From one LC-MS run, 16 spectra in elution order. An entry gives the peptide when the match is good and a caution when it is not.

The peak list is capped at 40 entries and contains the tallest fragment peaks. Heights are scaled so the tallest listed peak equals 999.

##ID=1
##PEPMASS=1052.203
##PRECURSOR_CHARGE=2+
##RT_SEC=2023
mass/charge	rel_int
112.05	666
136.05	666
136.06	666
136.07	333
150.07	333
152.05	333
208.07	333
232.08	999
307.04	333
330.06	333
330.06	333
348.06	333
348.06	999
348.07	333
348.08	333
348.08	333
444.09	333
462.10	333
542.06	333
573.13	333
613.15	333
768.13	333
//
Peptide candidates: unidentified

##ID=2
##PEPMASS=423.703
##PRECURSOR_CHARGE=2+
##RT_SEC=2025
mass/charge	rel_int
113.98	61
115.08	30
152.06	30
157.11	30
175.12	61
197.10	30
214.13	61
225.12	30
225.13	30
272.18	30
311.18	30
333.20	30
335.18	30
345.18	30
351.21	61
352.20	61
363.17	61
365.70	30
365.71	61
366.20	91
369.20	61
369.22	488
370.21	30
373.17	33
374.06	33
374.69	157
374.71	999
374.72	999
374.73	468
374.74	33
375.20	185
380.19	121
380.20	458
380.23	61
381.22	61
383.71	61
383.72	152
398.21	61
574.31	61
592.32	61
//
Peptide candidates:
#1 RGPS(+79.97)PPR | 90%
Theoretical neutral mass: 845.3909 Da | Bonds covered: 5 of 6
Peaks accounted for: 157.11 y1-H2O+, 175.12 y1+, 197.10 b2-NH3+, 214.13 b2+, 272.18 y2+, 311.18 b3+, 351.21 y3-H2O+, 352.20 y3-NH3+, 369.22 y3+, 374.72 p-H3PO4++, 380.20 b4-H3PO4+, 574.31 b6-H3PO4+, 592.32 y6-H3PO4+

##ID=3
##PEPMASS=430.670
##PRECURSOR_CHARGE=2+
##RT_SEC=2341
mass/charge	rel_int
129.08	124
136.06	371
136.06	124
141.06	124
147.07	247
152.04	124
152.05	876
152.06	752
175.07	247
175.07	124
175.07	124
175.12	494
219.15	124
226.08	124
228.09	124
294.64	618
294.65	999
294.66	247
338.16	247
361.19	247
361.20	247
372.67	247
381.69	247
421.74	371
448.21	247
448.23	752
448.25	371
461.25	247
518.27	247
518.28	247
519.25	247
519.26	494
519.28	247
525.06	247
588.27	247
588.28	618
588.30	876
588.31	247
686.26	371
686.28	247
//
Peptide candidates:
#1 SSS(+79.97)ASWR | 98%
Theoretical neutral mass: 859.3225 Da | Bonds covered: 5 of 6
Peaks accounted for: 147.07 a2+, 175.07 b2+, 175.12 y1+, 294.65 y5-H3PO4++, 338.16 y6-H3PO4++, 361.19 y2+, 381.69 p-H3PO4++, 448.23 y3+, 519.26 y4+, 588.28 y5-H3PO4+, 686.26 y5+

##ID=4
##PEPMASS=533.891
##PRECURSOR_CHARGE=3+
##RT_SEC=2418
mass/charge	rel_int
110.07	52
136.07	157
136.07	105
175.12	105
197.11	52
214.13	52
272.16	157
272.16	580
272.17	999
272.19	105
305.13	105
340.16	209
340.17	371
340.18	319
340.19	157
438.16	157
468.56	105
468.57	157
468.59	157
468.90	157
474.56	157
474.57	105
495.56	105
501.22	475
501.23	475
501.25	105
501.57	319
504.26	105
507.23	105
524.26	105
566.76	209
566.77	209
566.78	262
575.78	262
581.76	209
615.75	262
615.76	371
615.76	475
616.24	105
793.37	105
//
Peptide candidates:
#1 GRGS(+79.97)PSYGRYS(+79.97)PR | 90%
Theoretical neutral mass: 1598.6392 Da | Bonds covered: 4 of 12
Peaks accounted for: 136.07 imm Y, 175.12 y1+, 197.11 b2-NH3+, 214.13 b2+, 272.17 y2+, 340.17 b4-H3PO4+, 438.16 b4+, 501.23 p-H3PO4+++, 504.26 y4-H3PO4+, 524.26 b6-H3PO4+, 581.76 y9++, 615.76 b11-H3PO4++

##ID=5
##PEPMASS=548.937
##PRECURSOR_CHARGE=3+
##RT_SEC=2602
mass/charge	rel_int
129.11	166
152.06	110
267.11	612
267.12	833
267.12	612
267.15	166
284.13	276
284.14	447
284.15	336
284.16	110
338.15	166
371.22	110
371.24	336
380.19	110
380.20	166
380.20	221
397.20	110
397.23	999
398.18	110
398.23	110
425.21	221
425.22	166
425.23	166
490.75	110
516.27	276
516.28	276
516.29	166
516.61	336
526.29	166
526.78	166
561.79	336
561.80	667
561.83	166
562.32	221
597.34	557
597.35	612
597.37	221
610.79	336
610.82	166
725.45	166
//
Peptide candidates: unidentified

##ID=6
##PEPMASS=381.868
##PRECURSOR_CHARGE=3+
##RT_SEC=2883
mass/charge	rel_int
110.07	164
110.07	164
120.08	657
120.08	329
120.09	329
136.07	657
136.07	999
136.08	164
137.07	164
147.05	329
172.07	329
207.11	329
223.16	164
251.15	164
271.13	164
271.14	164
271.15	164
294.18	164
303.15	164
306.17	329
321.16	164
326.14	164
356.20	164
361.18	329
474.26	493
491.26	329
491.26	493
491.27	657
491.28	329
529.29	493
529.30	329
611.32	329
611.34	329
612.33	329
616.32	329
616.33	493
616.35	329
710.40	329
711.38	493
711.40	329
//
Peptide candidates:
#1 YGNVVHLGER | 65%
Peaks accounted for: 110.07 imm H, 136.07 imm Y, 271.14 internal GNV, 306.17 y5++, 361.18 y3+, 474.26 y4+, 611.32 y5+, 710.40 y6+

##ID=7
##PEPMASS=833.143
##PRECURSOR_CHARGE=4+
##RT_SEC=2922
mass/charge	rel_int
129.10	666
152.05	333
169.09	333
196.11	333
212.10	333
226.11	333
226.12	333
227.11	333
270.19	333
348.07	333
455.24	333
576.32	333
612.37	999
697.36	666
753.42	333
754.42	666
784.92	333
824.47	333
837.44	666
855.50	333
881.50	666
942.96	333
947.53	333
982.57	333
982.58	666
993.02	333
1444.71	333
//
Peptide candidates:
#1 KGQVATPAAGTPAVGGT(+79.97)PQPGSEEGS(+79.97)PQPPDRK | 15%
#2 KGQVATPAAGT(+79.97)PAVGGTPQPGSEEGS(+79.97)PQPPDRK | 15%
#3 KGQVATPAAGT(+79.97)PAVGGT(+79.97)PQPGSEEGSPQPPDRK | 5%
Same sequence; the site is what is uncertain.
Peaks accounted for (best match): 129.10 y1-H2O+, 753.42 b8+, 824.47 b9+, 837.44 y7+, 881.50 b10+

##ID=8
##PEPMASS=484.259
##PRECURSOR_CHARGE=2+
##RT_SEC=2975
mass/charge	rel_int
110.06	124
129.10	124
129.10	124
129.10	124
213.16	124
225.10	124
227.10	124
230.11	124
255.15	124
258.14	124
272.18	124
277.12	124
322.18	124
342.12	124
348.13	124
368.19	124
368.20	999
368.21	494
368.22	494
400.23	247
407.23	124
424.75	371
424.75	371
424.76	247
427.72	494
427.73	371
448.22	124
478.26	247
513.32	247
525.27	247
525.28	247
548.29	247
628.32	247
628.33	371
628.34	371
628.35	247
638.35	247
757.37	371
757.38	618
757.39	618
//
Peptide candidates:
#1 LPEDLQPR | 90%
Theoretical neutral mass: 966.5134 Da | Bonds covered: 5 of 7
Peaks accounted for: 255.15 y2-NH3+, 400.23 y3+, 427.72 y7++, 513.32 y4+, 628.34 y5+, 757.38 y6+

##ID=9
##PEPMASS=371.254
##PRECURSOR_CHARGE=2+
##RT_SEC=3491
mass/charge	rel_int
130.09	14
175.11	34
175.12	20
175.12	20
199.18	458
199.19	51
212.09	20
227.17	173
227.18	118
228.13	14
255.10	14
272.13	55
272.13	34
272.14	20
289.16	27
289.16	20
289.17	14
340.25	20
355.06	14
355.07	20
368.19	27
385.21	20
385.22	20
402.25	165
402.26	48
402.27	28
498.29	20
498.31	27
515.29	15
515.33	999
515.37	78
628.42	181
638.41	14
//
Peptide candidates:
#1 LLLGVAR | 40%
#2 LLLAVGR | 20%
Another sequence also explains some of the peaks.
Peaks accounted for (best match): 175.12 y1+, 199.18 a2+, 227.17 b2+, 228.13 internal GVA, 340.25 b3+, 385.22 y4-NH3+, 402.25 y4+, 498.31 y5-NH3+, 515.33 y5+, 628.42 y6+

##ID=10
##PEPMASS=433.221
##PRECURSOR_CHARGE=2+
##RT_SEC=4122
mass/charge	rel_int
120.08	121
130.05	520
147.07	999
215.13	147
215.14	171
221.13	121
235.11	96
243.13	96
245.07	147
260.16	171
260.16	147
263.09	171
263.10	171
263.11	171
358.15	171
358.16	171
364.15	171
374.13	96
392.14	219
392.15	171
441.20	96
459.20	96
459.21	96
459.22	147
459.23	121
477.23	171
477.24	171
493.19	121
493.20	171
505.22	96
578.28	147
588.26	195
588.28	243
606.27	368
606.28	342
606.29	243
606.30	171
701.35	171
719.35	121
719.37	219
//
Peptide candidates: no confident match

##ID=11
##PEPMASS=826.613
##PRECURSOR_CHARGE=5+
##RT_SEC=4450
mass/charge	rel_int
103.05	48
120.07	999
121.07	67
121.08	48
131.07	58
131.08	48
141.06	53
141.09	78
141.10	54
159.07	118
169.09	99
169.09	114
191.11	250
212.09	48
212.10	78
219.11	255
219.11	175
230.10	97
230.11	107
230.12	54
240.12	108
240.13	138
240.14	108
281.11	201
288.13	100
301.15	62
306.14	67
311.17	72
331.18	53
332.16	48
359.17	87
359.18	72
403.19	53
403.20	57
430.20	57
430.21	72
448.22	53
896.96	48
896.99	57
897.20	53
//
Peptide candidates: no peptide assigned

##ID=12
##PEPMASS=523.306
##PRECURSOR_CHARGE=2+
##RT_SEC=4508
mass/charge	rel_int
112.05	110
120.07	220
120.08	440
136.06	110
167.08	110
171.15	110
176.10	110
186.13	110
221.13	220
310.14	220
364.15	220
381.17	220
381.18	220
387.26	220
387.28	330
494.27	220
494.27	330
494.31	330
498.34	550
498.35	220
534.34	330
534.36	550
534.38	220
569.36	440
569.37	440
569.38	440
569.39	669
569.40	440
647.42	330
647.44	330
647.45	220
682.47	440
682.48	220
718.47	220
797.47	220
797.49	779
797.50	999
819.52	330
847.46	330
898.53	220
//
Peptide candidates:
#1 FTDIAPLLR | 90%
Theoretical neutral mass: 1044.5968 Da | Bonds covered: 5 of 8
Peaks accounted for: 221.13 a2+, 364.15 b3+, 498.34 y4+, 569.38 y5+, 682.47 y6+, 797.49 y7+, 898.53 y8+

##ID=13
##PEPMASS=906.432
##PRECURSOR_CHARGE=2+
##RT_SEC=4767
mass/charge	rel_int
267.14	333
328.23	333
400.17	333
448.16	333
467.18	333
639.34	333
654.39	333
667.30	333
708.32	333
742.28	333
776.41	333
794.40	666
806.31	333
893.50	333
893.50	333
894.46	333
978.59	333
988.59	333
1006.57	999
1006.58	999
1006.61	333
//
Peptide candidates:
#1 (+42.01)-EEFSVGDIVDVKGYGR | 70%
Peaks accounted for: 448.16 b3+, 639.34 y12++, 776.41 y7-H2O+, 794.40 y7+, 806.31 b7+, 893.50 y8+, 1006.57 y9+

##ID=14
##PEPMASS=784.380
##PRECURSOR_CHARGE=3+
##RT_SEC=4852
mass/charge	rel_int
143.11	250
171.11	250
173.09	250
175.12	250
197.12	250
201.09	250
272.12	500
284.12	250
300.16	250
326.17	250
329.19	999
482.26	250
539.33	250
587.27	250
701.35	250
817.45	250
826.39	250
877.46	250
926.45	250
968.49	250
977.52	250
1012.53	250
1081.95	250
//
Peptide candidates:
#1 VAEAESLLQAAEDAERATS(+79.97)PGR | 55%
#2 VAEAES(+79.97)LLQAAEDAERATSPGR | 5%
#3 VAEAESLLQAAEDAERAT(+79.97)SPGR | 5%
Same sequence; the site is what is uncertain.
Peaks accounted for (best match): 171.11 b2+, 175.12 y1+, 329.19 y3+, 587.27 b6+, 826.39 y15++, 877.46 y17-H3PO4++, 1012.53 b10+

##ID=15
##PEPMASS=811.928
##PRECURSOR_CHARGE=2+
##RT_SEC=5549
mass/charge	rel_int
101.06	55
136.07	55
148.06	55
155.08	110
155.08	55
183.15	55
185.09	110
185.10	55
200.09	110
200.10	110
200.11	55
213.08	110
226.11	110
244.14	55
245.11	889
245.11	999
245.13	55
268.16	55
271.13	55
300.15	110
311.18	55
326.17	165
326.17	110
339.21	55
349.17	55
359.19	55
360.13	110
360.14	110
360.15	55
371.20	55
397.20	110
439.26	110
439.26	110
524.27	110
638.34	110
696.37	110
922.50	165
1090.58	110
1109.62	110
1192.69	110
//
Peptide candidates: no reliable match

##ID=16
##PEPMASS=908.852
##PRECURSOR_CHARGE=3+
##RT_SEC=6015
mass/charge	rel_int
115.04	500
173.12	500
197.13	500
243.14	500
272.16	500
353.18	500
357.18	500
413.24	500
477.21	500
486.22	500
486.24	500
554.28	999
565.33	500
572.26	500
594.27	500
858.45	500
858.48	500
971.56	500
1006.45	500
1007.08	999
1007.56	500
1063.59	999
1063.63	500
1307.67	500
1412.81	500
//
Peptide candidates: not identified

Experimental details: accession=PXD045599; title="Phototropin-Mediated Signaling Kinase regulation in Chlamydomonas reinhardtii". The sample comes from Chlamydomonas reinhardtii. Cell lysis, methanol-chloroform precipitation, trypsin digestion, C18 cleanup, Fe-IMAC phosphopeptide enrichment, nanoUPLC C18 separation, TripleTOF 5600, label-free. The proteins were cleaved with trypsin. Data acquired on TripleTOF 5600.